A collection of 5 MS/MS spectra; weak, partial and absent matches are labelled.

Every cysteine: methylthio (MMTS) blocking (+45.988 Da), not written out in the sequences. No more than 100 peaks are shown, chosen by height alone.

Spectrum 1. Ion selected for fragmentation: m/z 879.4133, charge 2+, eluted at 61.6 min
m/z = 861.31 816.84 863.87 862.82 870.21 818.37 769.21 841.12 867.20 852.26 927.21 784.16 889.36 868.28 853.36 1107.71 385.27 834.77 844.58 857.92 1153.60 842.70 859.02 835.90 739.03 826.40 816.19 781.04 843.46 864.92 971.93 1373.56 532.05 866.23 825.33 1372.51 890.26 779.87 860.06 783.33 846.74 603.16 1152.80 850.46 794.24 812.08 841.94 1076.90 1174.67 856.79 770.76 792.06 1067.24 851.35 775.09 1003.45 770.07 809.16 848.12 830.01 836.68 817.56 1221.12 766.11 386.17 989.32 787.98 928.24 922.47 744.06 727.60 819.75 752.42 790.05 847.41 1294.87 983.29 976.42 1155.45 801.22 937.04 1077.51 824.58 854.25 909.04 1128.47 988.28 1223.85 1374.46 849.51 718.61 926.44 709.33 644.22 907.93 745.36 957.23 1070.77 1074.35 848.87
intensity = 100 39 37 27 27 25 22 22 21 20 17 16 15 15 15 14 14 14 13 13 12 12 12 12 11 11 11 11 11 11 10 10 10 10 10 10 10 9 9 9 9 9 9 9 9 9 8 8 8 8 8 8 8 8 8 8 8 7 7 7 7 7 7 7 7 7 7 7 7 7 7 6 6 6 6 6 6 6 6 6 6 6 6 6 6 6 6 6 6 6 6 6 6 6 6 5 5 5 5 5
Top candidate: GYALNCTVASQAM(ox)PLR at M+1 - 65%
Assignments: y3 at 385.27; y5 at 603.16; b7 at 769.21; b7 13C at 770.07; y7 at 818.37; y15^2+ at 850.46; y8 at 889.36; y8 13C at 890.26; b13 at 1372.51; b13 13C at 1373.56

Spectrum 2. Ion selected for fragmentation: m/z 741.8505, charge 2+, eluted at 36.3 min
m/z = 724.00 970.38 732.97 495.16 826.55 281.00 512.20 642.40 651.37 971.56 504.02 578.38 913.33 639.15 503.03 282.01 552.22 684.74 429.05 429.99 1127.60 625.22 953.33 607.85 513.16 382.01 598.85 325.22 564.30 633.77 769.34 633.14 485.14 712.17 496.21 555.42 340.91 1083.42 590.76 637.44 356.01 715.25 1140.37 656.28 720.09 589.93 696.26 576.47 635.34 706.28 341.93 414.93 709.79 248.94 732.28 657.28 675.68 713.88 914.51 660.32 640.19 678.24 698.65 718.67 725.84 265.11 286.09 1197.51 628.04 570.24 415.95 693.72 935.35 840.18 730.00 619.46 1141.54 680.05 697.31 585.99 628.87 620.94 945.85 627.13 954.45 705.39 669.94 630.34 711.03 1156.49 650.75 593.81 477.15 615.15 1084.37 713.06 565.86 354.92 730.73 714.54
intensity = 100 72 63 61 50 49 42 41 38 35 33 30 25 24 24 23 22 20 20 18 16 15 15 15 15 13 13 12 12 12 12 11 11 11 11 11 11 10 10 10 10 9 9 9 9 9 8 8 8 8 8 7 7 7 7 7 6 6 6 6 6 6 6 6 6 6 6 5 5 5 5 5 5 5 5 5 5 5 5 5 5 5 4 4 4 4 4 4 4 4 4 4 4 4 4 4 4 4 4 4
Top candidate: LNGGLGTSM(ox)GCKGPK at M+1 - 90%
Residues whose order the peaks leave open: N2-G3, L5-G6, T7-M9, K12-K15
Assignments: b4-17 at 325.22; y4 at 429.05; b6-17 at 495.16; b6-17 13C at 496.21; b6 at 512.20; b6 13C at 513.16; y5 at 578.38; y6 at 635.34; y14^2+ at 684.74; y9-17 at 953.33; y9-17 13C at 954.45; y9 at 970.38; y9 13C at 971.56; y11 at 1140.37; y11 13C at 1141.54; y12 at 1197.51

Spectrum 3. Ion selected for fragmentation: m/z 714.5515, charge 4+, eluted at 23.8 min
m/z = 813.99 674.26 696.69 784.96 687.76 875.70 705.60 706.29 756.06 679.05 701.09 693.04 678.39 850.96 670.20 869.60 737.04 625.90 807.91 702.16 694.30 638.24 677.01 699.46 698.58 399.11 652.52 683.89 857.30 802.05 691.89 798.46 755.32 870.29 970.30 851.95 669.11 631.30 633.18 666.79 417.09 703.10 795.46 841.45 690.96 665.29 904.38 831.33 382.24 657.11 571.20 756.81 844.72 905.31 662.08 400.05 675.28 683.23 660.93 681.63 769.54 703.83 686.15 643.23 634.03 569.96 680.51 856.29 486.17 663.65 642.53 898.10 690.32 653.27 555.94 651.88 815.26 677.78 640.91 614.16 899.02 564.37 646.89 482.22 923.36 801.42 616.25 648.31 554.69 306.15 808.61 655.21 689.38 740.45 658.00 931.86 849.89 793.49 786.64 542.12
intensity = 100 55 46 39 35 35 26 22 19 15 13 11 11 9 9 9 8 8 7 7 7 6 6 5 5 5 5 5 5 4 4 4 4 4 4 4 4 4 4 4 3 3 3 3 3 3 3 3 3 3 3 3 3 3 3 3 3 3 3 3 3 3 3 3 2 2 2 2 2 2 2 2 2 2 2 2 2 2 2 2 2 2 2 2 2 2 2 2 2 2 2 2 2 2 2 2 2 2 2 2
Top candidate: SGSGQSSGFGQHGSGSGQSSGFGQ(deam)HESGSGK - 60% / SGSGQSSGFGQHGSGSGQ(deam)SSGFGQHESGSGK - 25%
Assignments, taking the likeliest candidate: y20^3+ at 625.90; y22^3+ at 687.76; y7 at 701.09; y7 13C at 702.16; y23^3+ at 737.04; y24^3+ at 756.06; y25^3+ at 784.96; b9 at 795.46; y26^3+ at 813.99; y28^3+ at 875.70

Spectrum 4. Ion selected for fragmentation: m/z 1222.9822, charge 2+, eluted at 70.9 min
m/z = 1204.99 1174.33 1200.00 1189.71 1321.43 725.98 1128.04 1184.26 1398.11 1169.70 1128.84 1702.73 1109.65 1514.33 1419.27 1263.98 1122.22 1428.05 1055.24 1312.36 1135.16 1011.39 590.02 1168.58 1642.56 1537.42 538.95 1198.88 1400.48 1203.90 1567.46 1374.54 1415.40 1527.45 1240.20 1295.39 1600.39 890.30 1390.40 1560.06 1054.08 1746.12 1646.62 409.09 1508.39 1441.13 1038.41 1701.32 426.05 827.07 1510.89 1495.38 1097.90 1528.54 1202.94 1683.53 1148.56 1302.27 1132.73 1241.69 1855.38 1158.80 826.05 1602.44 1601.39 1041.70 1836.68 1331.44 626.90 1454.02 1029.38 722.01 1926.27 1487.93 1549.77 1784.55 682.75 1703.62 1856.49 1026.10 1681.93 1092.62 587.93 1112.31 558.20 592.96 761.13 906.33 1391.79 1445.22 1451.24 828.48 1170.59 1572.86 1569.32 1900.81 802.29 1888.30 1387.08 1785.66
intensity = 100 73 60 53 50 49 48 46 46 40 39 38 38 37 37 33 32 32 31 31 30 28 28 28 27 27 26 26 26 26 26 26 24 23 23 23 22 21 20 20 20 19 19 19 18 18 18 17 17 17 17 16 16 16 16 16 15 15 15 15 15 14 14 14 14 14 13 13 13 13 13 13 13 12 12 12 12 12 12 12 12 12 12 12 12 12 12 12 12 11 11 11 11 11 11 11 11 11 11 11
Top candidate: no confident match

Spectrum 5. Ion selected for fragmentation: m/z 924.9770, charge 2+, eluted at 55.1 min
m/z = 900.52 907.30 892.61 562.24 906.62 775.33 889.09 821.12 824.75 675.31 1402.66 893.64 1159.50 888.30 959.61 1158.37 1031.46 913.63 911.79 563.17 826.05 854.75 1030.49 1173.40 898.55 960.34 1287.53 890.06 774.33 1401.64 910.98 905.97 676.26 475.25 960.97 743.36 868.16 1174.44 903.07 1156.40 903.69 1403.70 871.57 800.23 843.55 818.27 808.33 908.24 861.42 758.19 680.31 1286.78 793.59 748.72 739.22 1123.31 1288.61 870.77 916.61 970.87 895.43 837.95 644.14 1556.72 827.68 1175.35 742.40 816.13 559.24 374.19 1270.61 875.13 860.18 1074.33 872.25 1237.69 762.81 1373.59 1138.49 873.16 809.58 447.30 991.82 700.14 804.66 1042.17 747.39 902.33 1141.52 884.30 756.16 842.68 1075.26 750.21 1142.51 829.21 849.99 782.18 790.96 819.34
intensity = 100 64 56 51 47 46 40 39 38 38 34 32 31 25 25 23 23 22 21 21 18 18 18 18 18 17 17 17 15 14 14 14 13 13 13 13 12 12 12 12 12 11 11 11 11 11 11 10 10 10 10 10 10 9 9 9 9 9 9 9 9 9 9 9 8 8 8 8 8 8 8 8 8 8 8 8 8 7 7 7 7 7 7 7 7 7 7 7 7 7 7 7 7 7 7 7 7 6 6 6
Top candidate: ISVM(ox)GGEQ(deam)AANVLSTVQK - 50% / ISVM(ox)GGEQAANVLSTVQK at M+1 - 35%
From protein: Probable methylcrotonoyl-CoA carboxylase beta chain, mitochondrial (mccc-2, P34385); Taxon: Caenorhabditis elegans
Assignments, taking the likeliest candidate: y3 at 374.19; b4 at 447.30; y4 at 475.25; y5 at 562.24; y5 13C at 563.17; y6 at 675.31; y6 13C at 676.26; y7 at 774.33; y15^2+ at 775.33; y16^2+ at 824.75; b9-18 at 872.25; y8 at 888.30; y9 at 959.61; y10 at 1030.49; y11-18 at 1141.52; b12-18 at 1156.40; y11 at 1159.50; b13 at 1287.53; y12 at 1288.61; y14 at 1402.66; y14 13C at 1403.70; b16-18 at 1556.72

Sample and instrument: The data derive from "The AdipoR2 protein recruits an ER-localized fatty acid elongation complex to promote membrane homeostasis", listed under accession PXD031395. Species listed for the study: Caenorhabditis elegans and Homo sapiens. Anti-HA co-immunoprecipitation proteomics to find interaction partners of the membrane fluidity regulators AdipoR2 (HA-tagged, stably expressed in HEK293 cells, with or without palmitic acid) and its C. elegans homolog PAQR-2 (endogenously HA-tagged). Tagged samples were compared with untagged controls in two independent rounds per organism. Sample details: material: whole worms; genotype: HA::PAQR-2 (endogenous tag); extract: anti-HA immunoprecipitate; method: Orbitrap Fusion, CID ion trap. Protease for the digest: trypsin. Fragmented using CID. Fragments were measured at unit resolution, so match them within 0.5 m/z.